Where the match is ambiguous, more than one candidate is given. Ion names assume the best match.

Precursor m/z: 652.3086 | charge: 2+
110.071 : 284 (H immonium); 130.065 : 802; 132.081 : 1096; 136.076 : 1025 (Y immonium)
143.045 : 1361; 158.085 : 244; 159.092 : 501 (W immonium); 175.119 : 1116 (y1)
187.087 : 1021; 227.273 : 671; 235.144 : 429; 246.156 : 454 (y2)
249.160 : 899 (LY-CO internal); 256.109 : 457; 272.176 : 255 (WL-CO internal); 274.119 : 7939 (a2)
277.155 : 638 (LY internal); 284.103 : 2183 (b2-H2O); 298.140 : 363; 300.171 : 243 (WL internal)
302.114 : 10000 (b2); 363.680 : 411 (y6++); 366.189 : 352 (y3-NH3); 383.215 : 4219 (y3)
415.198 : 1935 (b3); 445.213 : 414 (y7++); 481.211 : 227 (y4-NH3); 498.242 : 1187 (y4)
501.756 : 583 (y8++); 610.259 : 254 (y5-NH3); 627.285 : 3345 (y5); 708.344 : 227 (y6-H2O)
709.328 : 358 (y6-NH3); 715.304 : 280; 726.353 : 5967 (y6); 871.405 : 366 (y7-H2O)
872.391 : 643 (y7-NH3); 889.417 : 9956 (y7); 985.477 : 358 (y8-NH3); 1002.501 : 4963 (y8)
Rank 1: DWLYVEDHAR, high, 99%
PTMs: none
Share of listed intensity explained: 90%
Neutral mass: 1302.603 Da

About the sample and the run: Digestion of the proteins employed trypsin. Method used for fragmentation: HCD.